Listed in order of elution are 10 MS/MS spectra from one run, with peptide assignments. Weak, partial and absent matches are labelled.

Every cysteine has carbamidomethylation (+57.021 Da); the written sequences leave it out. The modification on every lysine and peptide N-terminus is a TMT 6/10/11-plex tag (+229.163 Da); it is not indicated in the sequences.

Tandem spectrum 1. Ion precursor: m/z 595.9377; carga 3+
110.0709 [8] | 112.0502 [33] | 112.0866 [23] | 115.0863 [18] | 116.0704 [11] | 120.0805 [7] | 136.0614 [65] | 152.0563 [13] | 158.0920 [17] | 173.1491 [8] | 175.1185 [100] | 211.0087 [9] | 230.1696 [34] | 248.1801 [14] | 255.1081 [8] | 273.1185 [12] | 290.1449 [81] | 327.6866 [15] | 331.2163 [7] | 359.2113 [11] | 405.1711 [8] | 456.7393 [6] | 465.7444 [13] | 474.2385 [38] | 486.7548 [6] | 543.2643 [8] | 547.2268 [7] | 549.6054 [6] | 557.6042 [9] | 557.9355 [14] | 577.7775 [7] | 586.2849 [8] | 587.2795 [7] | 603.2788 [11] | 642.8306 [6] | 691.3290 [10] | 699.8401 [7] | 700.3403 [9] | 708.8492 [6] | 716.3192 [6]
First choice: EDEGRRES(ph)IN(deam)DR
Est. probability: 90%
Alternatives: none
Elemental formula: C64[13C]4H114N22[15N]O31P
Intensity explained: 55%
Annotated peaks: 112.0866 is immonium R-NH3, 158.0920 is y1-NH3, 175.1185 is y1, 230.1696 is intact tag, 273.1185 is y2-NH3, 290.1449 is y2, 331.2163 is a1, 359.2113 is b1, 405.1711 is y3, 474.2385 is b2, 486.7548 is b6^2, 587.2795 is y5-H3PO4, 603.2788 is b3, 699.8401 is b10-H3PO4^2, 700.3403 is b10-H3PO4^2 iso1, 716.3192 is y6-H3PO4

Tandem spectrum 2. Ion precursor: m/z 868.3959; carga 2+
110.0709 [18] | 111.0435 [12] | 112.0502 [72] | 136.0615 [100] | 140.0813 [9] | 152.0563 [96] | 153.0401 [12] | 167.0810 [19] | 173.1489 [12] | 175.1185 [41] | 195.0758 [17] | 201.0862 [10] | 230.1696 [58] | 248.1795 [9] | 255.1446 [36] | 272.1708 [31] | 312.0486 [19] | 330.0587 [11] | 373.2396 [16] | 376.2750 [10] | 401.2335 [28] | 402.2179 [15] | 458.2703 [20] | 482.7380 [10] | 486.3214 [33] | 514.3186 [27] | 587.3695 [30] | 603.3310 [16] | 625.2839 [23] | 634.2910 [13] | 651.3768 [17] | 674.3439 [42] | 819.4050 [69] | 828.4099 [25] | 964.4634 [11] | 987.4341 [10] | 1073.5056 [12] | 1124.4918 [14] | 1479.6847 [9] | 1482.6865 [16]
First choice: GNLHES(ph)DSESVPR
Est. probability: 99%
Alternatives: none
Elemental formula: C65[13C]4H112N20[15N]O29P
Intensity explained: 47%
Annotated peaks: 110.0709 is immonium H, 175.1185 is y1, 230.1696 is intact tag, 255.1446 is y2-NH3, 272.1708 is y2, 373.2396 is a2, 401.2335 is b2, 458.2703 is y4, 482.7380 is b7-H3PO4^2, 486.3214 is a3, 514.3186 is b3, 634.2910 is b10-H3PO4^2, 651.3768 is b4, 674.3439 is y6, 819.4050 is precursor-H3PO4^2, 964.4634 is b7-H3PO4, 987.4341 is y9-H3PO4, 1124.4918 is y10-H3PO4

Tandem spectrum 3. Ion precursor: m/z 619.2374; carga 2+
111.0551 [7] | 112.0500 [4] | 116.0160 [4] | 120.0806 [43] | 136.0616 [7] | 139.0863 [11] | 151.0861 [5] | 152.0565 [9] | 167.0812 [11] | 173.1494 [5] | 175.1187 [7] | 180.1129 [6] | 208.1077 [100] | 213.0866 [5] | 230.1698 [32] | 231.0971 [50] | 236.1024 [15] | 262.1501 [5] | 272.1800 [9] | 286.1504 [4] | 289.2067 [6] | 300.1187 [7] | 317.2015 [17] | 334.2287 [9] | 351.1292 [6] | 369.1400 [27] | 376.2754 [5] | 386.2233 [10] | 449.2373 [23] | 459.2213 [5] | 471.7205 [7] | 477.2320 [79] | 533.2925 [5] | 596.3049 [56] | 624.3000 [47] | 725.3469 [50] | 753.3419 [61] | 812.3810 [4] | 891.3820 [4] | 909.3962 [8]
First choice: SCFESS(ph)PD
Est. probability: 98%
Alternatives: none
Elemental formula: C45[13C]4H74N10[15N]O22PS
Intensity explained: 63%
Annotated peaks: 120.0806 is immonium F, 213.0866 is y2-H2O, 230.1698 is intact tag, 231.0971 is y2, 289.2067 is a1, 300.1187 is y3-H3PO4, 317.2015 is b1, 449.2373 is a2, 459.2213 is b2-H2O, 477.2320 is b2, 596.3049 is a3, 624.3000 is b3, 725.3469 is a4, 753.3419 is b4, 909.3962 is b6-H3PO4

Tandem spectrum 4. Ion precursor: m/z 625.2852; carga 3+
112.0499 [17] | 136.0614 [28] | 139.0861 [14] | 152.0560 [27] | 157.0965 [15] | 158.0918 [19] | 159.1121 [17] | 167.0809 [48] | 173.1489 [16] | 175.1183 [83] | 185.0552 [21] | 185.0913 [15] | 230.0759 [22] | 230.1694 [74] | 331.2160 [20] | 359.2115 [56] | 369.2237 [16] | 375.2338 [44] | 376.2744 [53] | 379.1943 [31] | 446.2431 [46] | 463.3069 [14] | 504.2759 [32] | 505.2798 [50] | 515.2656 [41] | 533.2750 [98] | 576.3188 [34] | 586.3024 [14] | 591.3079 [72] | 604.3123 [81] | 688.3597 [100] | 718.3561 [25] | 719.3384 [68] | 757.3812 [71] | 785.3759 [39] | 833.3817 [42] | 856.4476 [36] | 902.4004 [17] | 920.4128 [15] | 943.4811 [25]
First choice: ESSANNSVS(ph)PSESLR selected as M+1
Est. probability: 98%
Alternatives: none
Elemental formula: C69[13C]4H123N21[15N]O33P
Intensity explained: 74%
Annotated peaks: 157.0965 is internal PS-CO, 158.0918 is y1-NH3, 167.0809 is internal PS-H2O, 175.1183 is y1, 185.0913 is internal PS, 230.1694 is intact tag, 331.2160 is a1, 359.2115 is b1, 375.2338 is y3, 379.1943 is y7-H3PO4^2, 446.2431 is b2, 504.2759 is y4, 505.2798 is a3, 515.2656 is b3-H2O, 533.2750 is b3, 576.3188 is a4, 586.3024 is b4-H2O, 591.3079 is y5, 604.3123 is b4, 688.3597 is y6, 718.3561 is b5, 757.3812 is y7-H3PO4, 856.4476 is y8-H3PO4, 902.4004 is b7-NH3, 943.4811 is y9-H3PO4

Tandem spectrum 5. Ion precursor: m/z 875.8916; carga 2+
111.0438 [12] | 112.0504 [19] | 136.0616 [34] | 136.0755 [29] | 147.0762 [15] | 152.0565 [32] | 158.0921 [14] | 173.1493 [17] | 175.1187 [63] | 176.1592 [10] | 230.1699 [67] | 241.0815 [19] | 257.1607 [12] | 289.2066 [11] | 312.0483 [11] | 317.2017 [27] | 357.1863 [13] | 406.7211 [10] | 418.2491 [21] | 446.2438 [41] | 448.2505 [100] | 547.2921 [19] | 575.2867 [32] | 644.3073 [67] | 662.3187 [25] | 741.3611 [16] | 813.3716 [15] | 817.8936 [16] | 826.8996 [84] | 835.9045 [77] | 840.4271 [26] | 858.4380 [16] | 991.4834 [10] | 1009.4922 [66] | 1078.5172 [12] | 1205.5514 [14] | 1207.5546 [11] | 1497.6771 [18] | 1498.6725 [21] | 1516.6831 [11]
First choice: SEESPVYS(ph)N(deam)SSVR
Est. probability: 90%
Alternatives: none
Elemental formula: C67[13C]4H113N17[15N]O31P
Intensity explained: 63%
Annotated peaks: 136.0755 is immonium Y, 158.0921 is y1-NH3, 175.1187 is y1, 230.1699 is intact tag, 257.1607 is y2-NH3, 289.2066 is a1, 317.2017 is b1, 418.2491 is a2, 446.2438 is b2, 448.2505 is y4, 547.2921 is a3, 575.2867 is b3, 644.3073 is b4-H2O, 662.3187 is b4, 741.3611 is b5-H2O, 826.8996 is precursor-H3PO4^2, 840.4271 is b6-H2O, 858.4380 is b6, 991.4834 is y9-H3PO4, 1078.5172 is y10-H3PO4, 1205.5514 is b9-H3PO4, 1207.5546 is y11-H3PO4

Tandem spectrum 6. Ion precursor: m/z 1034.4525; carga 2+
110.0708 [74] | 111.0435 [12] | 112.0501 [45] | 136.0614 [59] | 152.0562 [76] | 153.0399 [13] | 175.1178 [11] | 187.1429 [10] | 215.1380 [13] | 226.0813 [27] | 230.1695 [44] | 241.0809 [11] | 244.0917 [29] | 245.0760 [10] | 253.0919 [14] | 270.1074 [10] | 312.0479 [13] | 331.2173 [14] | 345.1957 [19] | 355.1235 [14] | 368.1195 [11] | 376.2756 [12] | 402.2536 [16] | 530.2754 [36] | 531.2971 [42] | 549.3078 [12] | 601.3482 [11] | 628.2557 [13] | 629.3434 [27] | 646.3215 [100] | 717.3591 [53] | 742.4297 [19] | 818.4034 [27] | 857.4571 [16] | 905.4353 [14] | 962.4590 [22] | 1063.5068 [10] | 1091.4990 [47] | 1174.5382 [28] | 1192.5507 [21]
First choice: TAEN(deam)ATSGETLEENEAGD
Est. probability: 99%
Alternatives: none
Elemental formula: C79[13C]4H131N20[15N]O40
Intensity explained: 44%
Annotated peaks: 230.1695 is intact tag, 244.0917 is y3-H2O, 331.2173 is b1, 402.2536 is b2, 531.2971 is b3, 646.3215 is b4, 717.3591 is b5, 818.4034 is b6, 905.4353 is b7, 962.4590 is b8, 1063.5068 is a9, 1091.4990 is b9, 1174.5382 is b10-H2O, 1192.5507 is b10

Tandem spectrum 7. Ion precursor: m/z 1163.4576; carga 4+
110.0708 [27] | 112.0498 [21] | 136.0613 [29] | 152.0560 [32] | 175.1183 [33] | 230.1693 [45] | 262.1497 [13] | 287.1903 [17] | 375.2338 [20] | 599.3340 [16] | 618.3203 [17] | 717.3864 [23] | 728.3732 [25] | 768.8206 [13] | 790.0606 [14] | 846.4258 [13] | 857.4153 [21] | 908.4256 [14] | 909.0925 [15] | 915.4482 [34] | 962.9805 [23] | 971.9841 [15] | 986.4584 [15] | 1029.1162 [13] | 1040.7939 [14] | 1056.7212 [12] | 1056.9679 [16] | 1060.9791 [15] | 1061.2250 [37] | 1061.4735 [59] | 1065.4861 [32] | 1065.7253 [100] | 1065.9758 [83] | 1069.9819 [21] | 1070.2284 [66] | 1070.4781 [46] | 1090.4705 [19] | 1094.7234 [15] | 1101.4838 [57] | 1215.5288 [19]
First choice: GPSQEEEDNHS(ph)DEEDRAS(ph)EPKS(ph)QDQDS(ph)EVNELSR
Est. probability: 85%
Alternatives: none
Elemental formula: C167[13C]8H278N50[15N]2O88P4
Intensity explained: 36%
Annotated peaks: 110.0708 is immonium H, 175.1183 is y1, 230.1693 is intact tag, 262.1497 is y2, 287.1903 is b1, 375.2338 is y3, 599.3340 is b4, 618.3203 is y5, 717.3864 is y6, 728.3732 is b5, 768.8206 is b12-H3PO4^2, 846.4258 is y7, 857.4153 is b6, 915.4482 is y8-H3PO4, 986.4584 is b7, 1101.4838 is b8, 1215.5288 is b9

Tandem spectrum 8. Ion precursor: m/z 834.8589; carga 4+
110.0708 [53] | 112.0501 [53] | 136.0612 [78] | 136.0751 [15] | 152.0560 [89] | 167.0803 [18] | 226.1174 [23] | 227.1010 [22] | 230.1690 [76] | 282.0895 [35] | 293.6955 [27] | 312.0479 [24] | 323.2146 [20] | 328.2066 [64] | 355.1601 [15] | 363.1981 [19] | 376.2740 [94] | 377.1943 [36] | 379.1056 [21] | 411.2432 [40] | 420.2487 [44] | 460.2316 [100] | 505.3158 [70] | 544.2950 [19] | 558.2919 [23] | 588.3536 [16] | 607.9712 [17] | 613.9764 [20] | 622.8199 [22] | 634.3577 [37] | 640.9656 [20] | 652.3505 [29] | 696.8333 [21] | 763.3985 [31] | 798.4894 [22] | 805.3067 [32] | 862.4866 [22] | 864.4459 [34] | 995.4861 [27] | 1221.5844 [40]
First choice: VTRS(ph)PS(ph)PVPQEEHS(ph)DPEMTEEEK
Est. probability: 98%
Alternatives: none
Elemental formula: C125[13C]8H215N32[15N]2O57P3S
Intensity explained: 53%
Annotated peaks: 110.0708 is immonium H, 226.1174 is internal PQ, 227.1010 is internal PE, 230.1690 is intact tag, 293.6955 is b3^2, 328.2066 is b4-H3PO4^2, 355.1601 is internal PQE, 376.2740 is y1, 377.1943 is b4^2, 460.2316 is b6-H3PO4^2, 505.3158 is y2, 558.2919 is b8-H3PO4^2, 634.3577 is y3, 763.3985 is y4, 864.4459 is y5, 995.4861 is y6, 1221.5844 is y8

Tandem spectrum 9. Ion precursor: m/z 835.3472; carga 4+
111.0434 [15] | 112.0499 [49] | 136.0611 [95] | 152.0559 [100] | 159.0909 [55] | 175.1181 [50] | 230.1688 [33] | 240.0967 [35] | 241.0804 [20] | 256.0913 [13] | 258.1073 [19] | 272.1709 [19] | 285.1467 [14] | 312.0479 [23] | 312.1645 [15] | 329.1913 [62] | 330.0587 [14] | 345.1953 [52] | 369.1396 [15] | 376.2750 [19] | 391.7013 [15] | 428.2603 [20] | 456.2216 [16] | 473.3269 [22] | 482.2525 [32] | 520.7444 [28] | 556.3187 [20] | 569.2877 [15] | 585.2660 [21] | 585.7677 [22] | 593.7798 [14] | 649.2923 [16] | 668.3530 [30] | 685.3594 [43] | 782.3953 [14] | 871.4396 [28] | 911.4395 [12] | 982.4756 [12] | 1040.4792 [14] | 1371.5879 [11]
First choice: N(deam)HS(ph)VNEEEQEEQGEGSEDEWEQVGPR selected as M+1
Est. probability: 90%
Alternatives: none
Elemental formula: C130[13C]4H199N37[15N]O60P
Intensity explained: 40%
Annotated peaks: 159.0909 is immonium W, 175.1181 is y1, 230.1688 is intact tag, 272.1709 is y2, 312.1645 is y3-NH3, 329.1913 is y3, 345.1953 is b1, 428.2603 is y4, 482.2525 is b2, 556.3187 is y5, 685.3594 is y6, 871.4396 is y7, 982.4756 is y8-H2O, 1371.5879 is y12-NH3

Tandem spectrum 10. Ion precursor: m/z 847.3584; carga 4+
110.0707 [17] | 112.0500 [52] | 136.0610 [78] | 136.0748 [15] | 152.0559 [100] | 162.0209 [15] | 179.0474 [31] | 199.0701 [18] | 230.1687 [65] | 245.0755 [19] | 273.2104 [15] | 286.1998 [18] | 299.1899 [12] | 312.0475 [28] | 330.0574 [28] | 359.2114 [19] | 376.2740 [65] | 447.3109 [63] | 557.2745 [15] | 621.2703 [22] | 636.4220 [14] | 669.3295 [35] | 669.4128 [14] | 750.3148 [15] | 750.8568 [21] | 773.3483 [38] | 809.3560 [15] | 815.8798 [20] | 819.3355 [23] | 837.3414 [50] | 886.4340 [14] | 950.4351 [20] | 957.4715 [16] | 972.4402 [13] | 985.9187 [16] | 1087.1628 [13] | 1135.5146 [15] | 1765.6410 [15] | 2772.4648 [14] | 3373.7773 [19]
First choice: EM(ox)DESLANLS(ph)EDEYY(ph)SEEERNAK selected as M+1
Est. probability: 30%
Alternatives: EM(ox)DESLANLS(ph)EDEY(ph)YSEEERNAK selected as M+1 (prob. 25%); EM(ox)DESLANLS(ph)EDEYYS(ph)EEERNAK selected as M+1 (prob. 10%); EM(ox)DESLANLSEDEY(ph)YS(ph)EEERNAK selected as M+1 (prob. 10%)
Positional isomers that this scan does not fully resolve.
Annotated peaks, taking the likeliest candidate: 136.0748 is immonium Y, 230.1687 is intact tag, 359.2114 is b1, 376.2740 is y1, 447.3109 is y2, 557.2745 is b3-CH4SO, 621.2703 is b3, 750.3148 is b4, 773.3483 is b5-CH4SO, 809.3560 is a5, 819.3355 is b5-H2O, 837.3414 is b5, 886.4340 is b6-CH4SO, 950.4351 is b6, 957.4715 is b7-CH4SO, 985.9187 is y13^2, 1135.5146 is b8

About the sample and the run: Taxonomy: Homo sapiens. The digest was prepared with trypsin. The spectra were recorded on Q Exactive.